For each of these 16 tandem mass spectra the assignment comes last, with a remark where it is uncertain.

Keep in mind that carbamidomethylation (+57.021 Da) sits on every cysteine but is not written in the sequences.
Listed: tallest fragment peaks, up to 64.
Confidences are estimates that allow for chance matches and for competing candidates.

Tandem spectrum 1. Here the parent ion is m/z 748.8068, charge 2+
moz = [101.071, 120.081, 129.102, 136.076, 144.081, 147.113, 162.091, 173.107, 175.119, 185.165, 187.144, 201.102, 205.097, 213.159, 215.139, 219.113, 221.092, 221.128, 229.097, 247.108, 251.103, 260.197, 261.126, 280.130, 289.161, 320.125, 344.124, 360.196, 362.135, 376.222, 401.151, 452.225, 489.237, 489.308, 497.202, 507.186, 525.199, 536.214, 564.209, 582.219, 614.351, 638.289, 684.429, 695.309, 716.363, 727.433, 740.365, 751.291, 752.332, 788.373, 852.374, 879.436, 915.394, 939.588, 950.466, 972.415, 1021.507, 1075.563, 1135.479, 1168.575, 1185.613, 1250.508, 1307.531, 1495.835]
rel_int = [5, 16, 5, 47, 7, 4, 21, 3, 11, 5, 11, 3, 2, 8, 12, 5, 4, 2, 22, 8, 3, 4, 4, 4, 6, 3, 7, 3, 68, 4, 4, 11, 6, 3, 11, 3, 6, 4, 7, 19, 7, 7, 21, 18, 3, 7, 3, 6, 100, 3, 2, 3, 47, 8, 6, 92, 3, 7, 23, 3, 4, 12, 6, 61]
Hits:
- [Acetyl]-FGDYGYGGGEYGGR | 80%
- other | 20%
Fragment ions:
175.119,y1
289.161,y3
452.225,y4
638.289,y6
695.309,y7
752.332,y8
915.394,y9
972.415,y10
1135.479,y11
1250.508,y12
1307.531,y13
247.108,b2
362.135,b3
525.199,b4
582.219,b5
229.097,b2-H2O
344.124,b3-H2O
507.186,b4-H2O
564.209,b5-H2O
162.091,a1
219.113,a2
497.202,a4
221.092,internal-YG
120.081,immonium F
136.076,immonium Y

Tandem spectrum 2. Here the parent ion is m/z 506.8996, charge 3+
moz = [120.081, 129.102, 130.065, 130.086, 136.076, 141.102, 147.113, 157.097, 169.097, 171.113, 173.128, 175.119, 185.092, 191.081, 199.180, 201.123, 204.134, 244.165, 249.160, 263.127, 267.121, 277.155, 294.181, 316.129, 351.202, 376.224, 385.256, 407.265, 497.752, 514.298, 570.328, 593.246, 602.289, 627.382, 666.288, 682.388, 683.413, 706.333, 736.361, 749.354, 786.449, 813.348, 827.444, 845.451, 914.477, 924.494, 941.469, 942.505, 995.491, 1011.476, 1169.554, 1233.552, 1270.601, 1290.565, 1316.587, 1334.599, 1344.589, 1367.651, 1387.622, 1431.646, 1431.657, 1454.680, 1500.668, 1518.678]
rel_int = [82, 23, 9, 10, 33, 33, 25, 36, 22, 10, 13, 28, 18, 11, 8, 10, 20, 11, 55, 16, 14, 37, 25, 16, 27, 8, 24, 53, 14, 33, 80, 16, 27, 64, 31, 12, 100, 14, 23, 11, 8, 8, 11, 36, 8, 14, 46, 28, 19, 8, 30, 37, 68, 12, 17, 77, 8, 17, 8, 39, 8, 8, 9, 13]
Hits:
- SPTGEVIFGGETM[Oxidation]R with a sodium ion in place of a proton (+21.982 Da) (unlocalised) | 90%
Fragment ions:
175.119,y1
666.288,y6
813.348,y7
1233.552,y11
1334.599,y12
1431.657,y13
185.092,b2
593.246,b6
706.333,b7
1344.589,b13
602.289,y6-CH4SO
749.354,y7-CH4SO
1169.554,y11-CH4SO
1270.601,y12-CH4SO
1316.587,y12-H2O
1367.651,y13-CH4SO
157.097,a2
1518.678,parent
120.081,immonium F

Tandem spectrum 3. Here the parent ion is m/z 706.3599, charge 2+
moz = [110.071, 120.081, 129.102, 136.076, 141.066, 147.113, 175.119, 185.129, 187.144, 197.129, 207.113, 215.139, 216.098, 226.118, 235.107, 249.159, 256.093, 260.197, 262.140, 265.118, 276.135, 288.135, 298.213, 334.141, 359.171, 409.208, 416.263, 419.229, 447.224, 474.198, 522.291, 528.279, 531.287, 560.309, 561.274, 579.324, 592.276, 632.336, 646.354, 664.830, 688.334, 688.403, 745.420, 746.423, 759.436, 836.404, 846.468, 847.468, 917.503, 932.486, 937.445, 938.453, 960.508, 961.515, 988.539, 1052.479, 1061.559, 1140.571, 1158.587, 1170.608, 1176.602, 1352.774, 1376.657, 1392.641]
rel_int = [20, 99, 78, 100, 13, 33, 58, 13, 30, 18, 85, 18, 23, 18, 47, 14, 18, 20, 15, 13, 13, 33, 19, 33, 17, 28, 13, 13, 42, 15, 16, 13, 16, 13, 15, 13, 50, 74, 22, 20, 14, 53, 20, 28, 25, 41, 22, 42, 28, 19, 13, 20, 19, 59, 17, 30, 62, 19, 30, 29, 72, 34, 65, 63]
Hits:
- AYNTNTLTDIQR picked at isotope +2 | 50%
- AYNTNTLTDLQR picked at isotope +2 | 50%
Fragment ions, taking the likeliest candidate:
175.119,y1
416.263,y3
531.287,y4
632.336,y5
745.420,y6
846.468,y7
960.508,y8
1061.559,y9
235.107,b2
207.113,a2
136.076,immonium Y
746.423,y6+i
847.468,y7+i
961.515,y8+i

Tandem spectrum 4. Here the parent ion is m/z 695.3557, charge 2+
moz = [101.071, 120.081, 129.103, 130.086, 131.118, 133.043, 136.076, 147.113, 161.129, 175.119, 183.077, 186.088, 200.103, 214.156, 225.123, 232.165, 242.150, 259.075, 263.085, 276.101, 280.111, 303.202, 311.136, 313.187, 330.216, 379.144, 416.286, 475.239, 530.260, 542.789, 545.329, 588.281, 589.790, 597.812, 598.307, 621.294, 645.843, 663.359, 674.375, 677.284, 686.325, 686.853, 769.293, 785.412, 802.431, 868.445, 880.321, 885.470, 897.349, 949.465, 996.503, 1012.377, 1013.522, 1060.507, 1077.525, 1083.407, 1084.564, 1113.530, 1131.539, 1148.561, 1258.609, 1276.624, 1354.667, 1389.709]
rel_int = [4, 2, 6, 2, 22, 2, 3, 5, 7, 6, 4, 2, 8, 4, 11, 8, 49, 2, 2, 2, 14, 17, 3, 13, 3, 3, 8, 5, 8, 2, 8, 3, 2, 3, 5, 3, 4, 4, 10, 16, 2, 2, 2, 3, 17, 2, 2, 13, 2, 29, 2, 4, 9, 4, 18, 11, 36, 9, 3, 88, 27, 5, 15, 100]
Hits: unassigned

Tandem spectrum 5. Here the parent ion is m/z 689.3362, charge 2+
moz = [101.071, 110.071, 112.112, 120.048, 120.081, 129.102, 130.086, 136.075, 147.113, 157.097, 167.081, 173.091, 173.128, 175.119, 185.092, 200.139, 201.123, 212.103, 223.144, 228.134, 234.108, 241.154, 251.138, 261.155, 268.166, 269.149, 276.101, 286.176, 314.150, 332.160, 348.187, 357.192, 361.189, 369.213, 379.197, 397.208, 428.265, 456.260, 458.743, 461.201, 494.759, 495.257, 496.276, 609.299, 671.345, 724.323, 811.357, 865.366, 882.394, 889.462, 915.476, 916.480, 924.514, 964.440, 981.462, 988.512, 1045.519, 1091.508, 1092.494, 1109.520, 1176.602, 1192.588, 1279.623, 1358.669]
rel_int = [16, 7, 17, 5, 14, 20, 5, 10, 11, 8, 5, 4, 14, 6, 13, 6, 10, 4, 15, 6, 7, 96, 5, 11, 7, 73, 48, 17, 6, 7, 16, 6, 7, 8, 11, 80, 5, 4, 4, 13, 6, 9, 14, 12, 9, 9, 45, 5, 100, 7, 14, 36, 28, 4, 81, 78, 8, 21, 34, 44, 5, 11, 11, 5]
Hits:
- [Delta:H(2)C(2)]-ELQVASDNFSNK | 90%
Calculated mass: 1376.6572 Da; Precursor error: +0.5 ppm; Share of listed intensity explained: 62%; Order not shown by the fragments: E1-L2
Fragment ions:
147.113,y1
261.155,y2
348.187,y3
495.257,y4
609.299,y5
724.323,y6
811.357,y7
882.394,y8
981.462,y9
1109.520,y10
269.149,b2
397.208,b3
496.276,b4
129.102,y1-H2O
130.086,y1-NH3
865.366,y8-NH3
964.440,y9-NH3
1091.508,y10-H2O
1092.494,y10-NH3
251.138,b2-H2O
379.197,b3-H2O
241.154,a2
369.213,a3
200.139,internal-QV-CO
228.134,internal-QV
101.071,immonium Q
120.081,immonium F

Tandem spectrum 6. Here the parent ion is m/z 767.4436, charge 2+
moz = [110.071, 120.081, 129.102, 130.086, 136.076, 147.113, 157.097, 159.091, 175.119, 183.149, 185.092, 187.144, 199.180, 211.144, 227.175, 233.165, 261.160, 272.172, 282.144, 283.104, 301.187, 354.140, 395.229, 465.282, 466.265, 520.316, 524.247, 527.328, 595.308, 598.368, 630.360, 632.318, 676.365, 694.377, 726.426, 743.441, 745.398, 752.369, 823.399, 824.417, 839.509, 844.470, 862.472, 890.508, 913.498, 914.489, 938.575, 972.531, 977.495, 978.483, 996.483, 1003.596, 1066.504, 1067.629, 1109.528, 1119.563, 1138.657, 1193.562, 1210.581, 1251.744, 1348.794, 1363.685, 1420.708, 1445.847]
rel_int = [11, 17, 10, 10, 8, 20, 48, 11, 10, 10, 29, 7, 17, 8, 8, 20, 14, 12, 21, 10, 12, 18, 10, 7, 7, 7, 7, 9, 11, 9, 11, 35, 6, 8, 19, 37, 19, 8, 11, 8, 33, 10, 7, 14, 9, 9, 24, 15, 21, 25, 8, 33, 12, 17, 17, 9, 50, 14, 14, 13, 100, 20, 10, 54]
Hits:
- SPPIAEVIQAGVVPR picked at isotope +1 | 99%
Calculated mass: 1531.8722 Da; Share of listed intensity explained: 46%; Order not shown by the fragments: G11-V13
Fragment ions:
175.119,y1
272.172,y2
527.328,y5
598.368,y6
726.426,y7
839.509,y8
938.575,y9
1067.629,y10
1138.657,y11
1251.744,y12
1348.794,y13
1445.847,y14
185.092,b2
282.144,b3
395.229,b4
466.265,b5
595.308,b6
694.377,b7
676.365,b7-H2O
157.097,a2
183.149,internal-PI-CO
211.144,internal-PI

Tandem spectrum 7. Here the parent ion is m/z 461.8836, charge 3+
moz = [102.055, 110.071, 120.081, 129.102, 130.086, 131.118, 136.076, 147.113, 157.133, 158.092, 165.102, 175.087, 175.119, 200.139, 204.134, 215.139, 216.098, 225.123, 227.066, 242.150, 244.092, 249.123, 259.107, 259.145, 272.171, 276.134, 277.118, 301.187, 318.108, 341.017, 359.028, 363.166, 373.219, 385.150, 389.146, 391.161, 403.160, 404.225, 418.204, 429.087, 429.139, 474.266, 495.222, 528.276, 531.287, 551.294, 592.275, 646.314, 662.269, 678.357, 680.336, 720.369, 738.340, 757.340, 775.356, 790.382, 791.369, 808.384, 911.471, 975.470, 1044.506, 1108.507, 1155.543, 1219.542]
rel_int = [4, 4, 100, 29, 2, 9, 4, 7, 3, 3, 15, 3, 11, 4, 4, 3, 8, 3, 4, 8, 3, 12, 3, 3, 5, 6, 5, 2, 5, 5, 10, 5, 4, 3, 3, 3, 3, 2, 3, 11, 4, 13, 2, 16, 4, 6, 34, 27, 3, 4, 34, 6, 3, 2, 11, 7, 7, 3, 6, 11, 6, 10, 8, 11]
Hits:
- FQDW[Oxidation]AKPGSM[Oxidation]GK | 70%
- other | 30%
Fragment ions:
147.113,y1
204.134,y2
495.222,y5
592.275,y6
720.369,y7
1108.507,y10
276.134,b2
391.161,b3
129.102,y1-H2O
130.086,y1-NH3
528.276,y6-CH4SO
975.470,y9-H2O
1044.506,y10-CH4SO
259.107,b2-NH3
363.166,a3
389.146,internal-DW[Oxidation]A
120.081,immonium F

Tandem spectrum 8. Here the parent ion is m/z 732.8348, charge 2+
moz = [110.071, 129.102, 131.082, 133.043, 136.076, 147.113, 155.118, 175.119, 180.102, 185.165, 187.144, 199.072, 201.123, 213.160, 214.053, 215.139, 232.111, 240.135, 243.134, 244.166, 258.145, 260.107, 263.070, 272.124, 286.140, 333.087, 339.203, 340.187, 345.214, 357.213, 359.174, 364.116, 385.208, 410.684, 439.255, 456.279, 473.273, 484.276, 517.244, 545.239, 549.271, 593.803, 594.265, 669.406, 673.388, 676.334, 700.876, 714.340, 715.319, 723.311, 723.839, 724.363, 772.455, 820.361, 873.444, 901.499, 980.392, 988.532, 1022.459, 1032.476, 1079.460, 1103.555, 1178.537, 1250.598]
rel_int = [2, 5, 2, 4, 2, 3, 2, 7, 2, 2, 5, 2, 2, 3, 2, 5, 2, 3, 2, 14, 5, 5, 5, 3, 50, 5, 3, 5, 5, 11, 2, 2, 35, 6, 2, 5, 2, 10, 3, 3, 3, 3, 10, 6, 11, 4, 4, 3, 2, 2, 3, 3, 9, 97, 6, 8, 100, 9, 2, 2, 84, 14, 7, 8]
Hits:
- GDLVVCPEGTTCR picked at isotope +1 | 99%
Calculated mass: 1462.6544 Da; Share of listed intensity explained: 70%; Order not shown by the fragments: G1-L3, G9-C12
Fragment ions:
175.119,y1
594.265,y5
723.311,y6
820.361,y7
410.684,y7²⁺
980.392,y8
1079.460,y9
1178.537,y10
286.140,b3
385.208,b4
484.276,b5
258.145,a3
357.213,a4
456.279,a5
185.165,internal-LV-CO
213.160,internal-LV
232.111,internal-VC-CO
260.107,internal-VC
359.174,internal-VVC
133.043,immonium C(cam)

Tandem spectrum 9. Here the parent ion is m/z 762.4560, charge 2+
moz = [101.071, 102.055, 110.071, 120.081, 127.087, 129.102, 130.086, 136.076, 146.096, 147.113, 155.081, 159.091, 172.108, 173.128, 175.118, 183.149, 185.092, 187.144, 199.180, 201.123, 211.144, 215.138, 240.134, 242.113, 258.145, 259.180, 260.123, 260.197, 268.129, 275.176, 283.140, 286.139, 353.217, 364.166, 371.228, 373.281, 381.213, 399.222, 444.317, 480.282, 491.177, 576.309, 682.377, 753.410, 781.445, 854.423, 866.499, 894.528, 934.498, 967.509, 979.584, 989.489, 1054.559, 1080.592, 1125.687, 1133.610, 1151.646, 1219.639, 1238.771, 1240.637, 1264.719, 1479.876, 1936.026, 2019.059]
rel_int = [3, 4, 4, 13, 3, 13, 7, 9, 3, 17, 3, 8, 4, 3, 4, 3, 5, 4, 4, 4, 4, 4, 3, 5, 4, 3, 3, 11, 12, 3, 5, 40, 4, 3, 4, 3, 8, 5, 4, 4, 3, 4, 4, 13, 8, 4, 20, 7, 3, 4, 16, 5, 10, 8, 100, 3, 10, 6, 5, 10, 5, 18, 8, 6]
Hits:
- [Delta:H(2)C(2)]-TGTIPDKDILALIK | 80%
- other | 20%
Fragment ions:
147.113,y1
260.197,y2
373.281,y3
444.317,y4
1125.687,y10
1238.771,y11
185.092,b2
286.139,b3
399.222,b4
854.423,b8
967.509,b9
1080.592,b10
1264.719,b12
129.102,y1-H2O
130.086,y1-NH3
268.129,b3-H2O
381.213,b4-H2O
1133.610,b11-H2O
258.145,a3
371.228,a4
183.149,internal-IP-CO
187.144,internal-TI-CO
211.144,internal-IP
215.138,internal-TI
682.377,internal-PDKDIL

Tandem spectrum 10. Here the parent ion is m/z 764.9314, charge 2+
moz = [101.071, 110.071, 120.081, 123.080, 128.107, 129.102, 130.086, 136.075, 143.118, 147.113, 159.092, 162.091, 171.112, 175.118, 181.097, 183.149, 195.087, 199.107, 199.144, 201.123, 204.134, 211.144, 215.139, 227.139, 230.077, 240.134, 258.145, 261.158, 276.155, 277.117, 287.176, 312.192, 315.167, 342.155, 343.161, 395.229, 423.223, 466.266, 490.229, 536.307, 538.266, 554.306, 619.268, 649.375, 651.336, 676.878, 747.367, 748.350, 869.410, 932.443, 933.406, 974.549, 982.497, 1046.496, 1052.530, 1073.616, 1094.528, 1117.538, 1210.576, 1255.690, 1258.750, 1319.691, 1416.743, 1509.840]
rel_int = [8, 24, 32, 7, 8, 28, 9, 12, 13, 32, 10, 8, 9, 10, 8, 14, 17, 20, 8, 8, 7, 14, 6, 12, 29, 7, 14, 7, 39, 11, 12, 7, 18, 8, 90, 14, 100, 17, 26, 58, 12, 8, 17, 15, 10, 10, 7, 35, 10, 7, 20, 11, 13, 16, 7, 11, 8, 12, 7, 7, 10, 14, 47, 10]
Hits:
- HGFIVAITGIESVGK picked at isotope +1 | 85%
- other | 15%
Calculated mass: 1526.8457 Da; Share of listed intensity explained: 17%; Order not shown by the fragments: H1-G2, A6-V13
Fragment ions:
147.113,y1
204.134,y2
974.549,y10
1073.616,y11
195.087,b2
342.155,b3
554.306,b5
129.102,y1-H2O
130.086,y1-NH3
110.071,immonium H
120.081,immonium F

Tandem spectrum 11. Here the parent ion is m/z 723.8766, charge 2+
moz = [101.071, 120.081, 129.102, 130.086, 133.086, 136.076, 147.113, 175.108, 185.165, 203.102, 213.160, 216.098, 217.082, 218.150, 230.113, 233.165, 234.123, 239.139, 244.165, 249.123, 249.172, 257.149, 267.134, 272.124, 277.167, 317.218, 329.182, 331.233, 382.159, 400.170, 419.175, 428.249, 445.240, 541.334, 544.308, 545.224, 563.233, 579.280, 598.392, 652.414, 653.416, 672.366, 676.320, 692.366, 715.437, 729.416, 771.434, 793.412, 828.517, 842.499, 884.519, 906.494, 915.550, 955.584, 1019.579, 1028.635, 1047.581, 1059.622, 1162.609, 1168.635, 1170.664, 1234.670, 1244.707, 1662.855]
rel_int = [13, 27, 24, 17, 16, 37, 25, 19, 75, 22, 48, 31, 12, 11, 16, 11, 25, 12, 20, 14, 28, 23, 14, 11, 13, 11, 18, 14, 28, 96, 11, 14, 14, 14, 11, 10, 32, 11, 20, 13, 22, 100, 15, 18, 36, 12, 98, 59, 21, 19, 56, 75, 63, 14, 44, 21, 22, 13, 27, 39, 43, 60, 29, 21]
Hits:
- [Acetyl]-ELDYLVGAVSNPK | 65%
- other | 35%
Fragment ions:
147.113,y1
244.165,y2
445.240,y4
544.308,y5
672.366,y7
771.434,y8
884.519,y9
1047.581,y10
1162.609,y11
400.170,b3
563.233,b4
676.320,b5
129.102,y1-H2O
130.086,y1-NH3
267.134,b2-H2O
382.159,b3-H2O
545.224,b4-H2O
257.149,a2
136.076,immonium Y

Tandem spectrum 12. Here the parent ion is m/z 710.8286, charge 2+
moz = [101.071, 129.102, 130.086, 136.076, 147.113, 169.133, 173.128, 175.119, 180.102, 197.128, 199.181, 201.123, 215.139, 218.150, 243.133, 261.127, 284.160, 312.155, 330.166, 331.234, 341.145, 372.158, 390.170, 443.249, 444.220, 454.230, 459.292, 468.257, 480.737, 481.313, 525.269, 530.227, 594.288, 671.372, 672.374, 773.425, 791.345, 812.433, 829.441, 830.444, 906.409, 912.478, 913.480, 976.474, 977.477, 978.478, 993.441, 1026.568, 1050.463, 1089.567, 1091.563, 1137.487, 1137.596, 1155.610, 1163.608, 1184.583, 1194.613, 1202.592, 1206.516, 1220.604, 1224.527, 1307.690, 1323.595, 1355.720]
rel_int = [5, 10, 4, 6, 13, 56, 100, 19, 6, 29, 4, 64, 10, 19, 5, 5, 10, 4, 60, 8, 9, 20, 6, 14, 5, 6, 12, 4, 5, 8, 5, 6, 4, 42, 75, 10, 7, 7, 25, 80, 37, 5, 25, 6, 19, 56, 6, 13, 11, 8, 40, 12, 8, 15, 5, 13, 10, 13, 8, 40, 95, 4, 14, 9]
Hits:
- LEQGSGFFFNM[Oxidation]K | 40%
- other | 60%
Fragment ions:
147.113,y1
906.409,y7
993.441,y8
1050.463,y9
243.133,b2
129.102,y1-H2O
130.086,y1-NH3
215.139,a2
101.071,immonium Q

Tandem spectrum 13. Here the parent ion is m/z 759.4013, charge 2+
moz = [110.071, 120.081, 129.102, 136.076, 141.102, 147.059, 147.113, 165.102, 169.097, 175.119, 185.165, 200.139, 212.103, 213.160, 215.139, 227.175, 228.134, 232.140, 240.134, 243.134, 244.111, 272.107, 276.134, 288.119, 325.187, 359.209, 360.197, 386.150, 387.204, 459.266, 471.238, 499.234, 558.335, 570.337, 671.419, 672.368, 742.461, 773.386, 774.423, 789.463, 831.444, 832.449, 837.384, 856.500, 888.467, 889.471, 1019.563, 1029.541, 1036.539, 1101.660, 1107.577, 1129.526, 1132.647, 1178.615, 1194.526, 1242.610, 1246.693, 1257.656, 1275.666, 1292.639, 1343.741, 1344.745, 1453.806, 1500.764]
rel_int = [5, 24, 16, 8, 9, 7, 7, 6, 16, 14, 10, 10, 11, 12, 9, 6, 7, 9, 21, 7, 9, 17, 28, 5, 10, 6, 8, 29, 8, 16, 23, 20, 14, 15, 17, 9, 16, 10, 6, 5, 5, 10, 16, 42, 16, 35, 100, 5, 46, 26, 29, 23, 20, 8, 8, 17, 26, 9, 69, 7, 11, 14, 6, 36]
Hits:
- [Carbamyl]-MPNIYNALVVQGR | 85%
- other | 15%
Calculated mass: 1516.7820 Da; Precursor error: +4.0 ppm; Share of listed intensity explained: 41%; Order not shown by the fragments: none
Fragment ions:
175.119,y1
232.140,y2
360.197,y3
459.266,y4
558.335,y5
671.419,y6
742.461,y7
856.500,y8
1019.563,y9
1132.647,y10
1246.693,y11
1343.741,y12
672.368,y12²⁺
272.107,b2
386.150,b3
499.234,b4
147.059,a1
244.111,a2
471.238,a4
325.187,internal-PNI
136.076,immonium Y
1344.745,y12+i

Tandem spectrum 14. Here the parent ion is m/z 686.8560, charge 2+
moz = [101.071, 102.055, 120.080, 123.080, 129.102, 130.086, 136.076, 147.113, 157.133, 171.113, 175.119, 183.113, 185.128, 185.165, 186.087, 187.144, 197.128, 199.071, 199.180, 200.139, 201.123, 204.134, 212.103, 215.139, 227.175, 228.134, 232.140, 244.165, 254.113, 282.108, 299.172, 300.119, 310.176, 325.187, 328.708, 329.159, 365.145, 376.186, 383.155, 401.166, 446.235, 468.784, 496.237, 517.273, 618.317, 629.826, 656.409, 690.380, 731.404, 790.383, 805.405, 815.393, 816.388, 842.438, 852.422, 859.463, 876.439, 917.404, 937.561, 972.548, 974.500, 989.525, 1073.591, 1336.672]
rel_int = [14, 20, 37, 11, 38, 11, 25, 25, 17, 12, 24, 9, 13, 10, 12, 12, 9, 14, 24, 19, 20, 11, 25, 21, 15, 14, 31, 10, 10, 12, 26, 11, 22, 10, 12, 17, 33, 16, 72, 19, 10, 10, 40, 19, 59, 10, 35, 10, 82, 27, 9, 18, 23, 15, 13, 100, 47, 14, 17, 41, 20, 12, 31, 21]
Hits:
- [Acetyl]-DGSVLQLTAVDGR | 65%
- other | 35%
Fragment ions:
175.119,y1
232.140,y2
446.235,y4
517.273,y5
618.317,y6
731.404,y7
859.463,y8
972.548,y9
401.166,b4
329.159,y3-H2O
842.438,y8-NH3
383.155,b4-H2O
496.237,b5-H2O
101.071,immonium Q

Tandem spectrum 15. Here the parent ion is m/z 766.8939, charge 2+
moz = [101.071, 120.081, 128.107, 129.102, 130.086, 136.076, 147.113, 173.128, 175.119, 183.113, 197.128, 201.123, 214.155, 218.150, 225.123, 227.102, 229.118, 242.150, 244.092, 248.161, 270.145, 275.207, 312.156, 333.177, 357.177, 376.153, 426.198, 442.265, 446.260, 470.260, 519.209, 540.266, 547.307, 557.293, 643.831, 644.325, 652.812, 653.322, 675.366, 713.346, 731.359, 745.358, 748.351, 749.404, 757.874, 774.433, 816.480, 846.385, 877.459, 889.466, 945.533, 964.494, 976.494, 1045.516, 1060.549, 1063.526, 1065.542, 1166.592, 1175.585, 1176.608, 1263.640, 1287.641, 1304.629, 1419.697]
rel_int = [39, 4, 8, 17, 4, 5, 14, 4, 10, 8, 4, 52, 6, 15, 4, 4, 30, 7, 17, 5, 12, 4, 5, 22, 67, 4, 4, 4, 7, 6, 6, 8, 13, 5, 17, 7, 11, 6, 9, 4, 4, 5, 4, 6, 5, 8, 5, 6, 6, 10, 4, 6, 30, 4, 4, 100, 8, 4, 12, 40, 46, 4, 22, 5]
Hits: unknown

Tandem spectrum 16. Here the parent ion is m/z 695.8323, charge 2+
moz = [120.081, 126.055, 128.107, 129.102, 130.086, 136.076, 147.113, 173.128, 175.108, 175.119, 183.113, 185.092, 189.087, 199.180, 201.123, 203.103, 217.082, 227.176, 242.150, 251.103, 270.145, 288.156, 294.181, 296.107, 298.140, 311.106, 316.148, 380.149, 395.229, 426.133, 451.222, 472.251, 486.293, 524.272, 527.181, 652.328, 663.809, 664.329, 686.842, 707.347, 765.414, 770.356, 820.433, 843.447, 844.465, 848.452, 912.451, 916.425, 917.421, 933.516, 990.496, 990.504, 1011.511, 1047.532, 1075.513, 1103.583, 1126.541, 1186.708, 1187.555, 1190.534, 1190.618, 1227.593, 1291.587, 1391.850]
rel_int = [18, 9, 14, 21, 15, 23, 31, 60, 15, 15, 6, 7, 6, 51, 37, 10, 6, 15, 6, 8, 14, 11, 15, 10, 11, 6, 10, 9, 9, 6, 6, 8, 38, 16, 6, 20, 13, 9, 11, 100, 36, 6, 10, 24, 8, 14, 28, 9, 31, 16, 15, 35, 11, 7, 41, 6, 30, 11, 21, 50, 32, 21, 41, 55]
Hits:
- VTDYM[Oxidation]LQETFK | 99%
Calculated mass: 1389.6486 Da; Precursor error: +1.0 ppm; Share of listed intensity explained: 47%; Termini: one end was not made by the enzyme; Order not shown by the fragments: none
Fragment ions:
147.113,y1
294.181,y2
395.229,y3
524.272,y4
652.328,y5
765.414,y6
912.451,y7
1075.513,y8
1190.534,y9
1291.587,y10
201.123,b2
316.148,b3
129.102,y1-H2O
130.086,y1-NH3
848.452,y7-CH4SO
1011.511,y8-CH4SO
1126.541,y9-CH4SO
1227.593,y10-CH4SO
183.113,b2-H2O
298.140,b3-H2O
173.128,a2
288.156,a3
426.133,internal-DYM[Oxidation]
527.181,internal-TDYM[Oxidation]
120.081,immonium F
136.076,immonium Y

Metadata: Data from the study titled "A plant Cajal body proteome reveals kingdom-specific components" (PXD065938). In terms of species, the sample is from Nicotiana benthamiana. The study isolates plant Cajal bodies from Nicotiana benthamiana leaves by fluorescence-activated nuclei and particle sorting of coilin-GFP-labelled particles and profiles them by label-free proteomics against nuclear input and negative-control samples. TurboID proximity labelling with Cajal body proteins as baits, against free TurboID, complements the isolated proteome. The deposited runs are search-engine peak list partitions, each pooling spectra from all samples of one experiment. The protease used was trypsin. Fragment peaks have been charge-reduced to 1+ wherever their charge could be determined.